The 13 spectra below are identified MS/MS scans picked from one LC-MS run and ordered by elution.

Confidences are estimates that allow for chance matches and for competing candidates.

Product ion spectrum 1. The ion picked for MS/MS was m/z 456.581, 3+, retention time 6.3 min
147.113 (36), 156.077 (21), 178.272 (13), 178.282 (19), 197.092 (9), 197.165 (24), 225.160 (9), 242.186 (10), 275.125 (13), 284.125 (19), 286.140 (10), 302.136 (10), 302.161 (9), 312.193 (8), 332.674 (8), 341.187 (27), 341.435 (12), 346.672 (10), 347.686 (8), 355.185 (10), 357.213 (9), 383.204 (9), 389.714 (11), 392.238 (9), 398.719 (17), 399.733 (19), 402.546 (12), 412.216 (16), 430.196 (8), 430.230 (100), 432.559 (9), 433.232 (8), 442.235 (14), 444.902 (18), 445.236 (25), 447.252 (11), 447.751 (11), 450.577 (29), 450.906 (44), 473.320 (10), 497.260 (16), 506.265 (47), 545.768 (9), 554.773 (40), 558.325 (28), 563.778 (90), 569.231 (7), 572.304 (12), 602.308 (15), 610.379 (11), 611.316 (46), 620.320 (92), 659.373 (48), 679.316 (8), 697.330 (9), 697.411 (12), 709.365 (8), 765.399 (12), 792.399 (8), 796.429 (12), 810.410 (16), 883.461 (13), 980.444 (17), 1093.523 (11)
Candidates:
1. KLDGASHTKPGEK 0.99
Modified residues: none
Molecular formula: C58H98N18O20
Calculated mass: 1366.7205 Da
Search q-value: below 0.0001
Protein: Claspin (CLSPN, Q9HAW4)
Position in protein: 581-593
Neutral mass: 1366.721 Da
Matched peaks: 147.113 [y1 +K], 430.230 [y4 +PGE], 558.325 [y5 +K], 659.373 [y6 +T], 796.429 [y7 +H], 398.719 [y7^2], 883.461 [y8 +S], 442.235 [y8^2], 506.265 [y10^2 +GA], 563.778 [y11^2 +D], 620.320 [y12^2 +L], 242.186 [b2 +KL], 357.213 [b3 +D], 572.304 [b6 +GAS], 709.365 [b7 +H], 355.185 [b7^2], 810.410 [b8 +T], 611.316 [b12^2], 412.216 [y4-H2O], 389.714 [y7-H2O^2], 433.232 [y8-H2O^2], 497.260 [y10-H2O^2], 554.773 [y11-H2O^2], 225.160 [b2-NH3], 346.672 [b7-NH3^2], 792.399 [b8-H2O], 602.308 [b12-H2O^2], 450.577 [precursor-H2O^3], 450.906 [precursor-NH3^3], 284.125 [int PGE], 286.140 [int LDG]

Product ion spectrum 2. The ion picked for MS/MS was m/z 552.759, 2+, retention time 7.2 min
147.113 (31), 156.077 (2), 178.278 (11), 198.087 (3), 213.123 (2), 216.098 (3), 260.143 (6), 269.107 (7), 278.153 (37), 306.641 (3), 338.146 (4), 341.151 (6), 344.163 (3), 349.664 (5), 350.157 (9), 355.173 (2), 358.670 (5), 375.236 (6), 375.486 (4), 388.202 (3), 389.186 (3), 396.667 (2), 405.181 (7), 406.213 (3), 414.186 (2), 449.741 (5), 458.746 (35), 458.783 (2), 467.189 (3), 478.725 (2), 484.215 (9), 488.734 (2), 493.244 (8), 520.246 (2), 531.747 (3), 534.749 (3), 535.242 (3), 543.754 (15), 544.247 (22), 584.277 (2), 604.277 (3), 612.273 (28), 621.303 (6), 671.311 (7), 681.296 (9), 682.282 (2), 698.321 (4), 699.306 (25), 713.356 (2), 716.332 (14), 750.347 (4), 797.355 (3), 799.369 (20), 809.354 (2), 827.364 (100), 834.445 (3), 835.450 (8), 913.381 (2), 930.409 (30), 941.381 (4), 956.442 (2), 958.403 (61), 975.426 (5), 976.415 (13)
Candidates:
1. (pyro)-QSREQSQMK 0.99
Modified residues: cyclisation to pyroglutamate on the N-terminus
Molecular formula: C43H73N15O17S
Calculated mass: 1103.5030 Da
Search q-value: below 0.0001
Protein: Liprin-alpha-1 (PPFIA1, Q13136)
Position in protein: 262-270
Neutral mass: 1103.503 Da
Matched peaks: 147.113 [y1 +K], 278.153 [y2 +M], 406.213 [y3 +Q], 493.244 [y4 +S], 621.303 [y5 +Q], 750.347 [y6 +E], 355.173 [b3 +(pyro)-QSR], 484.215 [b4 +E], 612.273 [b5 +Q], 306.641 [b5^2], 699.306 [b6 +S], 350.157 [b6^2], 827.364 [b7 +Q], 414.186 [b7^2], 958.403 [b8 +M], 260.143 [y2-H2O], 388.202 [y3-H2O], 389.186 [y3-NH3], 604.277 [y5-NH3], 488.734 [y8-NH3^2], 338.146 [b3-NH3], 467.189 [b4-NH3], 681.296 [b6-H2O], 682.282 [b6-NH3], 341.151 [b6-H2O^2], 809.354 [b7-H2O], 405.181 [b7-H2O^2], 941.381 [b8-NH3], 584.277 [a5], 671.311 [a6], 799.369 [a7], 930.409 [a8], 543.754 [precursor-H2O^2], 544.247 [precursor-NH3^2], 198.087 [int QS-H2O], 216.098 [int QS]

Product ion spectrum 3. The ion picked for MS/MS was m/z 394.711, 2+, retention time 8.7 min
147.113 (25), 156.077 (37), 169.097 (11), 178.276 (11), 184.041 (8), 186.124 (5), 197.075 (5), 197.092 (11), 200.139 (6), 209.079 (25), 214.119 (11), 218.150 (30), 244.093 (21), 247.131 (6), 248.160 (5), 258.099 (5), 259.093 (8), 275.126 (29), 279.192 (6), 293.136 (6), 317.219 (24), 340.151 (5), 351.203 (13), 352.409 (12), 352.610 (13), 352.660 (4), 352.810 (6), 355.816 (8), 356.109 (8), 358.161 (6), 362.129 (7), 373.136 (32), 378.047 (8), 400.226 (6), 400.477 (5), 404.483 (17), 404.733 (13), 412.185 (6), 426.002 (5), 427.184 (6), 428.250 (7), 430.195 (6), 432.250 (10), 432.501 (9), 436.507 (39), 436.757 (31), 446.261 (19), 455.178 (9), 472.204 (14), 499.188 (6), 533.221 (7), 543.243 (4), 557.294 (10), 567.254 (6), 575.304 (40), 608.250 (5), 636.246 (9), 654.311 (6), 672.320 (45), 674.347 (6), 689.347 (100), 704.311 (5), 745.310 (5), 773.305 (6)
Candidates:
1. VNEEVAK 0.99
Modified residues: none
Molecular formula: C33H57N9O13
Calculated mass: 787.4076 Da
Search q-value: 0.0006
Neutral mass: 787.407 Da
Matched peaks: 147.113 [y1 +K], 218.150 [y2 +A], 317.219 [y3 +V], 446.261 [y4 +E], 575.304 [y5 +E], 689.347 [y6 +N], 214.119 [b2 +VN], 472.204 [b4 +EE], 200.139 [y2-H2O], 428.250 [y4-H2O], 557.294 [y5-H2O], 672.320 [y6-NH3], 197.092 [b2-NH3], 455.178 [b4-NH3], 186.124 [a2], 340.151 [int EEV-H2O], 358.161 [int EEV], 373.136 [int NEE]

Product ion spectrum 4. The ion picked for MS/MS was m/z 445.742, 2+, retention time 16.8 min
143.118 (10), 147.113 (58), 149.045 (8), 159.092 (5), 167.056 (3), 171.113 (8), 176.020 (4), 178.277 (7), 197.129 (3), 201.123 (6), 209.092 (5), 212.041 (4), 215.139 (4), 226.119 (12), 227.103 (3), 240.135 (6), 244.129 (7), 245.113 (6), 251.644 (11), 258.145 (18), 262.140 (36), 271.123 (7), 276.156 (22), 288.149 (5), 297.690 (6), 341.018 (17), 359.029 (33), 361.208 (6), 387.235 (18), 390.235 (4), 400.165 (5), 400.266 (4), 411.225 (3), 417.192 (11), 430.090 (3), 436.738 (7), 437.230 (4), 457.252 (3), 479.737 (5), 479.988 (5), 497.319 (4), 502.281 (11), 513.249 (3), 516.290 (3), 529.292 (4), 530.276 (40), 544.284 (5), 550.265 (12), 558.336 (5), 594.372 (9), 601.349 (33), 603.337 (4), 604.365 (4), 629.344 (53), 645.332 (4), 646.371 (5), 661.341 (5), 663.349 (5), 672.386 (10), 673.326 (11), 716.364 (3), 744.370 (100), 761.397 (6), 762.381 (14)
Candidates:
1. MREIVDK 0.99
Modified residues: none
Molecular formula: C37H67N11O12S
Calculated mass: 889.4691 Da
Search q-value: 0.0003
Neutral mass: 889.469 Da
Matched peaks: 147.113 [y1 +K], 262.140 [y2 +D], 361.208 [y3 +V], 603.337 [y5 +EI], 288.149 [b2 +MR], 417.192 [b3 +E], 530.276 [b4 +I], 629.344 [b5 +V], 744.370 [b6 +D], 244.129 [y2-H2O], 245.113 [y2-NH3], 271.123 [b2-NH3], 400.165 [b3-NH3], 513.249 [b4-NH3], 502.281 [a4], 601.349 [a5], 436.738 [precursor-H2O^2], 437.230 [precursor-NH3^2]

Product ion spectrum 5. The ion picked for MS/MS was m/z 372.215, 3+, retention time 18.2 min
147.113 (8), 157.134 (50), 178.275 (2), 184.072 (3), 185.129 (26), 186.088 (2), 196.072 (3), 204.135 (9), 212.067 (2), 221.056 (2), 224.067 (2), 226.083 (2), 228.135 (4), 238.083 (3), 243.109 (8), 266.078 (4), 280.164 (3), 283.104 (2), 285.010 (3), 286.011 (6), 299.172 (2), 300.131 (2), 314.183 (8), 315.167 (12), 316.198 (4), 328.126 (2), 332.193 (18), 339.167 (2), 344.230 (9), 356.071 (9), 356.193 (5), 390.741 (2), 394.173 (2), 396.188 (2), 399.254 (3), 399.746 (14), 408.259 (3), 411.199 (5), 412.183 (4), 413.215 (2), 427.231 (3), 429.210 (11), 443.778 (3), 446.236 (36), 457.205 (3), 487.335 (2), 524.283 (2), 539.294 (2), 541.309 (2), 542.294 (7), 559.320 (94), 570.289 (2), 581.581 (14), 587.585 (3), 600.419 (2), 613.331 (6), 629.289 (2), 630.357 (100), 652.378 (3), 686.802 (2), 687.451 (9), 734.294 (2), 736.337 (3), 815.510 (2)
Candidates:
1. NNAQSIRAIK 0.90
Modified residues: none
Molecular formula: C46H83N17O15
Calculated mass: 1113.6255 Da
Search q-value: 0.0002
Protein: Guanine nucleotide-binding protein-like 3 (GNL3, Q9BVP2)
Position in protein: 435-444
Neutral mass: 1113.623 Da
Matched peaks: 147.113 [y1 +K], 487.335 [y4 +RAI], 600.419 [y5 +I], 687.451 [y6 +S], 344.230 [y6^2], 815.510 [y7 +Q], 408.259 [y7^2], 443.778 [y8^2 +A], 300.131 [b3 +NNA], 399.254 [y7-H2O^2], 399.746 [y7-NH3^2], 212.067 [b2-NH3], 283.104 [b3-NH3]

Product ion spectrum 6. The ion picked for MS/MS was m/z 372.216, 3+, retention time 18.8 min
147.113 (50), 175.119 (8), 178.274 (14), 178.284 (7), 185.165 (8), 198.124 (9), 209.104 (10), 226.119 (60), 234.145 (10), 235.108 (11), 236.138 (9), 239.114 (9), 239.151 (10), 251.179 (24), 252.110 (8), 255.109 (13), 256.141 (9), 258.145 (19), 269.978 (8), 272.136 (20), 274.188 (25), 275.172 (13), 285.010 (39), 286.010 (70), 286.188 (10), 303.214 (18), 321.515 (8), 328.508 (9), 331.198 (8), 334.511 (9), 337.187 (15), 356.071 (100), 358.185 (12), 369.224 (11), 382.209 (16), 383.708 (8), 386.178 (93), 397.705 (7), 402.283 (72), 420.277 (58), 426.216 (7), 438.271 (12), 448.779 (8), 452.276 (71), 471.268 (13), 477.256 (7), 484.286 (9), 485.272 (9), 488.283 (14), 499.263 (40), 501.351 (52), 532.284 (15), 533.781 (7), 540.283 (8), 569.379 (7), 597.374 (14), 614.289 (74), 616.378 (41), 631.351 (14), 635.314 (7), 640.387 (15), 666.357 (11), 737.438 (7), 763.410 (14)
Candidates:
1. DRNLDVVRK 0.99
Modified residues: none
Molecular formula: C46H83N17O15
Calculated mass: 1113.6255 Da
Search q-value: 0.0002
Neutral mass: 1113.626 Da
Matched peaks: 147.113 [y1 +K], 303.214 [y2 +R], 402.283 [y3 +V], 501.351 [y4 +V], 251.179 [y4^2], 616.378 [y5 +D], 272.136 [b2 +DR], 386.178 [b3 +N], 499.263 [b4 +L], 614.289 [b5 +D], 286.188 [y2-NH3], 255.109 [b2-NH3], 358.185 [a3], 471.268 [a4]

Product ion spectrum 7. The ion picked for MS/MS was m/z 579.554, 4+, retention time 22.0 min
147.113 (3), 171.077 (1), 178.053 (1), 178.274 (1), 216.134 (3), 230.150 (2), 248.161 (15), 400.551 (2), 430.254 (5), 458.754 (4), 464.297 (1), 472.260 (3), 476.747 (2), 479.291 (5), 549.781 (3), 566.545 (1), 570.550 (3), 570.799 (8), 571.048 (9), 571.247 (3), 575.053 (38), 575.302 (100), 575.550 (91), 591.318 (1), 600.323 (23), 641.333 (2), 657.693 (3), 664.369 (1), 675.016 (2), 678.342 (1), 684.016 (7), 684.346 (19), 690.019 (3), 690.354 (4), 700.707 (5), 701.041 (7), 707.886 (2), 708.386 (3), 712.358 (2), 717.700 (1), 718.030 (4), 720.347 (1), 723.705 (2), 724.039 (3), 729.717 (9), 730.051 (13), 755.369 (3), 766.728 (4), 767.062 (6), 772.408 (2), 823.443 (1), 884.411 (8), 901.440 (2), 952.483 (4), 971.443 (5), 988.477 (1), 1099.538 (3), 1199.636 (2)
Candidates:
1. QSESRLAESKPNENRLVETK 0.99
Modified residues: none
Molecular formula: C95H163N31O36
Calculated mass: 2314.1877 Da
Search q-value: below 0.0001
Protein: Nipped-B-like protein (NIPBL, Q6KC79)
Position in protein: 615-634
Neutral mass: 2314.187 Da
Matched peaks: 147.113 [y1 +K], 248.161 [y2 +T], 430.254 [y7^2], 1199.636 [y10 +PNE], 600.323 [y10^2], 400.551 [y10^3], 664.369 [y11^2 +K], 707.886 [y12^2 +S], 472.260 [y12^3], 657.693 [y17^3], 700.707 [y18^3 +E], 729.717 [y19^3 +S], 901.440 [b8], 988.477 [b9 +S], 690.019 [b18^3], 723.705 [b19^3 +T], 230.150 [y2-H2O], 591.318 [y10-H2O^2], 571.247 [b5-NH3], 755.369 [b7-NH3], 884.411 [b8-NH3], 971.443 [b9-NH3], 1099.538 [b10-NH3], 549.781 [b10-H2O^2], 720.347 [b13-NH3^2], 575.053 [precursor-H2O^4], 575.302 [precursor-NH3^4], 772.408 [precursor^3], 216.134 [int SK], 575.550 [precursor-NH3^4 iso1], 690.354 [b18^3 iso1], 701.041 [y18^3 iso1], 708.386 [y12^2 iso1], 724.039 [b19^3 iso1], 730.051 [y19^3 iso1]

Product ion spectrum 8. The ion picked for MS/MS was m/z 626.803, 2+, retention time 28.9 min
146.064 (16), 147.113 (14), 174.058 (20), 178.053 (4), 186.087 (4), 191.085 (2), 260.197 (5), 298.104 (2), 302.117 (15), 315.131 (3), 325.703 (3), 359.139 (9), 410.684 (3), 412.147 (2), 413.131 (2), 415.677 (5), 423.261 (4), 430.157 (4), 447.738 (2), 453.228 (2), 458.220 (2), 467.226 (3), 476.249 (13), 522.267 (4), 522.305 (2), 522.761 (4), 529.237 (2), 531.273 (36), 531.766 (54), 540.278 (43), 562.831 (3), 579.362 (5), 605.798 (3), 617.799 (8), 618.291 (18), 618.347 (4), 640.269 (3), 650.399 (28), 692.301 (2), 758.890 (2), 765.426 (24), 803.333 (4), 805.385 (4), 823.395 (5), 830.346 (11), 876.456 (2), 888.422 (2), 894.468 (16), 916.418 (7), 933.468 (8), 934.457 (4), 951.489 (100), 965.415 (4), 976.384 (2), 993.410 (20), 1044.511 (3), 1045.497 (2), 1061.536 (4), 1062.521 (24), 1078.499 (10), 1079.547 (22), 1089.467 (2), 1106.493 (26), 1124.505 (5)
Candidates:
1. (ac)-MQGEDARYLK 0.99
Modified residues: acetylation on the N-terminus
Molecular formula: C53H85N15O18S
Calculated mass: 1251.5918 Da
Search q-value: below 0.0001
Neutral mass: 1251.591 Da
Matched peaks: 147.113 [y1 +K], 260.197 [y2 +L], 423.261 [y3 +Y], 579.362 [y4 +R], 650.399 [y5 +A], 325.703 [y5^2], 765.426 [y6 +D], 894.468 [y7 +E], 447.738 [y7^2], 951.489 [y8 +G], 476.249 [y8^2], 1079.547 [y9 +Q], 540.278 [y9^2], 174.058 [b1 +(ac)-M], 302.117 [b2 +Q], 359.139 [b3 +G], 830.346 [b7], 415.677 [b7^2], 993.410 [b8 +Y], 1106.493 [b9 +L], 876.456 [y7-H2O], 934.457 [y8-NH3], 1061.536 [y9-H2O], 1062.521 [y9-NH3], 531.273 [y9-H2O^2], 531.766 [y9-NH3^2], 976.384 [b8-NH3], 1089.467 [b9-NH3], 146.064 [a1], 965.415 [a8], 1078.499 [a9], 617.799 [precursor-H2O^2], 618.291 [precursor-NH3^2], 186.087 [int QG], 315.131 [int QGE], 430.157 [int QGED]

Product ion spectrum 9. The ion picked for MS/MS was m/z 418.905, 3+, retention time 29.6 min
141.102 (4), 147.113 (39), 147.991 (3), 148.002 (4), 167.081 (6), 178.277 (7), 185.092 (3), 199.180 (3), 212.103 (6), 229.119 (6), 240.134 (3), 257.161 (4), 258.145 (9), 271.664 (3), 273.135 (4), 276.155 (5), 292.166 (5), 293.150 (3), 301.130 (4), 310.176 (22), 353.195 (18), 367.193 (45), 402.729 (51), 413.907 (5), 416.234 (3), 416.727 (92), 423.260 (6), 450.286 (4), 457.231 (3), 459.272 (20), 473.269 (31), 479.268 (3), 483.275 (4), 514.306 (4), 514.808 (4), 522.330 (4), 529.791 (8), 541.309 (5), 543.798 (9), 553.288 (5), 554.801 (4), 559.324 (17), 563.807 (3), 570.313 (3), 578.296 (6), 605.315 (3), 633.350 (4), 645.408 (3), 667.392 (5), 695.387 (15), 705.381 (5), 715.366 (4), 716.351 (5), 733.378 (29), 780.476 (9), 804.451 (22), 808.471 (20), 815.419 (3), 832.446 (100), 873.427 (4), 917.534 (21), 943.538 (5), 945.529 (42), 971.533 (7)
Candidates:
1. HYRLYVIYK 0.99
Modified residues: none
Molecular formula: C62H91N15O13
Calculated mass: 1253.6921 Da
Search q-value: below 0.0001
Neutral mass: 1253.693 Da
Matched peaks: 147.113 [y1 +K], 310.176 [y2 +Y], 423.260 [y3 +I], 522.330 [y4 +V], 559.324 [y8^2], 301.130 [b2 +HY], 457.231 [b3 +R], 229.119 [b3^2], 570.313 [b4 +L], 733.378 [b5 +Y], 367.193 [b5^2], 832.446 [b6 +V], 416.727 [b6^2], 945.529 [b7 +I], 473.269 [b7^2], 554.801 [b8^2 +Y], 292.166 [y2-H2O], 293.150 [y2-NH3], 553.288 [b4-NH3], 715.366 [b5-H2O], 716.351 [b5-NH3], 815.419 [b6-NH3], 273.135 [a2], 705.381 [a5], 804.451 [a6], 917.534 [a7]

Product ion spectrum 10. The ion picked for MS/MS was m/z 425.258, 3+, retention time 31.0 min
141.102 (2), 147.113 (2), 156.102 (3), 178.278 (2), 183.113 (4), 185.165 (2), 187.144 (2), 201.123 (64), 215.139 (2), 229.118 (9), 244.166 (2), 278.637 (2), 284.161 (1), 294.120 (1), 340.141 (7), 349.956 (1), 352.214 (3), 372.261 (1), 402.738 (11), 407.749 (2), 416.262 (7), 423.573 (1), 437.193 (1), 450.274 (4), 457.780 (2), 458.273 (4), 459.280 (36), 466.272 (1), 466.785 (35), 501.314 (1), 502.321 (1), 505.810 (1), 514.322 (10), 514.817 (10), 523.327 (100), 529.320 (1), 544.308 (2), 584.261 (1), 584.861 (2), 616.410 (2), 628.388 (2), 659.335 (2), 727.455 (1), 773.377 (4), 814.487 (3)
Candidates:
1. DILTSVVSRRK 0.90
Modified residues: none
Molecular formula: C54H100N18O17
Calculated mass: 1272.7514 Da
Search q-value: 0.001
Neutral mass: 1272.752 Da
Matched peaks: 147.113 [y1 +K], 416.262 [y7^2], 466.785 [y8^2 +T], 523.327 [y9^2 +L], 229.118 [b2 +DI], 529.320 [y4-NH3], 628.388 [y5-NH3], 727.455 [y6-NH3], 814.487 [y7-NH3], 407.749 [y7-NH3^2], 457.780 [y8-H2O^2], 458.273 [y8-NH3^2], 514.322 [y9-H2O^2], 514.817 [y9-NH3^2], 201.123 [a2], 187.144 [int LT-CO], 215.139 [int LT]

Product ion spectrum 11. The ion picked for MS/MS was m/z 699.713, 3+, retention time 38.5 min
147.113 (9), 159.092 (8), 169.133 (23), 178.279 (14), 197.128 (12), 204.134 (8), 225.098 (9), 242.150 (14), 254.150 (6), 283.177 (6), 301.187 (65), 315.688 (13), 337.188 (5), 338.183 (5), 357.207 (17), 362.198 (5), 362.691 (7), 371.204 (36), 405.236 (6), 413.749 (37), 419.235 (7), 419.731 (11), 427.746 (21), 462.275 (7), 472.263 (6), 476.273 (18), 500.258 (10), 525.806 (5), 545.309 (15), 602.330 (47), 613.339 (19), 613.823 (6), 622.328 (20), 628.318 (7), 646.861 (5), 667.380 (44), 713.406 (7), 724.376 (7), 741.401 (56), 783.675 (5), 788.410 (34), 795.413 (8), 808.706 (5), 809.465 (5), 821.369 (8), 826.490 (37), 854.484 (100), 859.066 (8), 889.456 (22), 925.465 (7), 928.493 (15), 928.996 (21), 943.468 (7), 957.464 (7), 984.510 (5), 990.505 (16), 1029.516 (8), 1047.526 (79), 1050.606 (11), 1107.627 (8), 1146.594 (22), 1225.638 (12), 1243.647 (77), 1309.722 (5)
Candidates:
1. IQSRQQLPVGTTWGPFPGK 0.99
Modified residues: none
Molecular formula: C96H149N27O26
Calculated mass: 2096.1167 Da
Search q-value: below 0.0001
Protein: Zinc finger protein ZFPM2 (ZFPM2, Q8WW38)
Position in protein: 114-132
Neutral mass: 2096.117 Da
Matched peaks: 147.113 [y1 +K], 204.134 [y2 +G], 301.187 [y3 +P], 545.309 [y5 +PF], 602.330 [y6 +G], 788.410 [y7 +W], 889.456 [y8 +T], 990.505 [y9 +T], 1047.526 [y10 +G], 1146.594 [y11 +V], 1243.647 [y12 +P], 622.328 [y12^2], 928.493 [y17^2], 242.150 [b2 +IQ], 613.339 [b5 +SRQ], 741.401 [b6 +Q], 371.204 [b6^2], 854.484 [b7 +L], 427.746 [b7^2], 476.273 [b8^2 +P], 1050.606 [b9 +V], 525.806 [b9^2], 1107.627 [b10 +G], 1309.722 [b12 +TT], 283.177 [y3-H2O], 1029.516 [y10-H2O], 1225.638 [y12-H2O], 724.376 [b6-NH3], 362.198 [b6-H2O^2], 362.691 [b6-NH3^2], 419.235 [b7-NH3^2], 713.406 [a6], 826.490 [a7], 169.133 [int PV-CO], 197.128 [int PV], 254.150 [int PVG], 500.258 [int QSRQ], 159.092 [imm(W)], 928.996 [y17^2 iso1]

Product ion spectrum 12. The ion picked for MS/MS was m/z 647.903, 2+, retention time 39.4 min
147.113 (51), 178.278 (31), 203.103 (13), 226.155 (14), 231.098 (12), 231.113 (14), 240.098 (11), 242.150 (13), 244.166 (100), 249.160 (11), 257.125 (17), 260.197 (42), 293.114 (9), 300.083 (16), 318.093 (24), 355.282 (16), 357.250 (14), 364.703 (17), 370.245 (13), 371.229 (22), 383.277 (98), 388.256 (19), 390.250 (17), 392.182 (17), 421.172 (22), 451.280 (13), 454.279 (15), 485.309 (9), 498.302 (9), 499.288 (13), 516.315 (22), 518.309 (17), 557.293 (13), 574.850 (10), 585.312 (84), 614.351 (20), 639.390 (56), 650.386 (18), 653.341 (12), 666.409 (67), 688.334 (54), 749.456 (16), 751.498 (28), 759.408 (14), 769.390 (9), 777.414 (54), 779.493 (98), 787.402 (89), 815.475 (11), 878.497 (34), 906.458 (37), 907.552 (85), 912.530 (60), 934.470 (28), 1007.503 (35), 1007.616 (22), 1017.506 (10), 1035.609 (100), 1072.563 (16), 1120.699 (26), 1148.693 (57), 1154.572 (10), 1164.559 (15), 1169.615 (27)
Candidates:
1. RIIPWIQQLK 0.99
Modified residues: none
Molecular formula: C62H103N17O13
Calculated mass: 1293.7921 Da
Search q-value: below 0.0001
Neutral mass: 1293.791 Da
Matched peaks: 147.113 [y1 +K], 260.197 [y2 +L], 388.256 [y3 +Q], 516.315 [y4 +Q], 815.475 [y6 +WI], 912.530 [y7 +P], 383.277 [b3 +RII], 666.409 [b5 +PW], 779.493 [b6 +I], 390.250 [b6^2], 907.552 [b7 +Q], 454.279 [b7^2], 1035.609 [b8 +Q], 518.309 [b8^2], 1148.693 [b9 +L], 574.850 [b9^2], 370.245 [y3-H2O], 371.229 [y3-NH3], 498.302 [y4-H2O], 499.288 [y4-NH3], 355.282 [a3], 751.498 [a6], 1007.616 [a8], 1120.699 [a9], 639.390 [precursor-NH3^2], 242.150 [int IQ], 257.125 [int QQ], 653.341 [int PWIQQ]

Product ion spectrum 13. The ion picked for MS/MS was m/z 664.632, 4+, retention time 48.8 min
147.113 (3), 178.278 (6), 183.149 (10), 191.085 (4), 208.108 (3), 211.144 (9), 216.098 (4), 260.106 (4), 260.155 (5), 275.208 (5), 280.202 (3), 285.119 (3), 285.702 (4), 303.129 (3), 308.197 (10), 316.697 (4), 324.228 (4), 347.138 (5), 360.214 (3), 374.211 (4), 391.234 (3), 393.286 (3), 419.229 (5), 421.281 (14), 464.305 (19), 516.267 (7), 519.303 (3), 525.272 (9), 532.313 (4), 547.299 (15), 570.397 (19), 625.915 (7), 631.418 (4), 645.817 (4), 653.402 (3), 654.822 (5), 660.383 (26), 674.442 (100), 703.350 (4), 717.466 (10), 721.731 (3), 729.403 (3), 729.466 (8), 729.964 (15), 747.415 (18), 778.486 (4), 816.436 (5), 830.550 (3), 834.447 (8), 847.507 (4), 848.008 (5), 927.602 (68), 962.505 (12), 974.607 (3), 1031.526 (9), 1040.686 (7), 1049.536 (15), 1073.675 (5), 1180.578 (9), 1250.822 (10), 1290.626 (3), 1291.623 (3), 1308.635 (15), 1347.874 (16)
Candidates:
1. YRNILSSQSMQPPIIPLFPVVKK 0.99
Modified residues: none
Molecular formula: C124H203N31O31S
Calculated mass: 2654.4982 Da
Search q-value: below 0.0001
Neutral mass: 2654.499 Da
Matched peaks: 147.113 [y1 +K], 275.208 [y2 +K], 570.397 [y5 +PVV], 285.702 [y5^2], 717.466 [y6 +F], 830.550 [y7 +L], 927.602 [y8 +P], 464.305 [y8^2], 1040.686 [y9 +I], 1250.822 [y11 +PI], 625.915 [y11^2], 1347.874 [y12 +P], 674.442 [y12^2], 847.507 [y15^2 +SMQ], 547.299 [b4], 660.383 [b5 +L], 747.415 [b6 +S], 374.211 [b6^2], 834.447 [b7 +S], 962.505 [b8 +Q], 1049.536 [b9 +S], 525.272 [b9^2], 1180.578 [b10 +M], 1308.635 [b11 +Q], 654.822 [b11^2], 703.350 [b12^2 +P], 729.964 [y13-NH3^2], 729.403 [b6-H2O], 816.436 [b7-H2O], 1031.526 [b9-H2O], 516.267 [b9-H2O^2], 1290.626 [b11-H2O], 645.817 [b11-H2O^2], 519.303 [a4], 183.149 [int PI-CO], 211.144 [int PI], 216.098 [int SQ], 260.106 [int MQ], 285.119 [int SSQ-H2O], 303.129 [int SSQ], 308.197 [int PPI], 324.228 [int PII], 347.138 [int QSM], 421.281 [int PPII], 631.418 [int PPIIPL], 653.402 [int PLFPVV], 848.008 [y15^2 iso1], 1291.623 [b11-H2O iso1]

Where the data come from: Organisms in this study: Homo sapiens and Mus musculus. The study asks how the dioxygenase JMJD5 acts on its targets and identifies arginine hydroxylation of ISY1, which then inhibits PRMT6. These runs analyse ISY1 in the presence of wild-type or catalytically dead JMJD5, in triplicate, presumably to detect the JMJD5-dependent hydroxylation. Recorded for this sample: genotype: JMJD5 catalytically dead mutant. Enzyme used for proteolysis: trypsin. The instrument in this experiment was Orbitrap Fusion Lumos; ions were fragmented by HCD.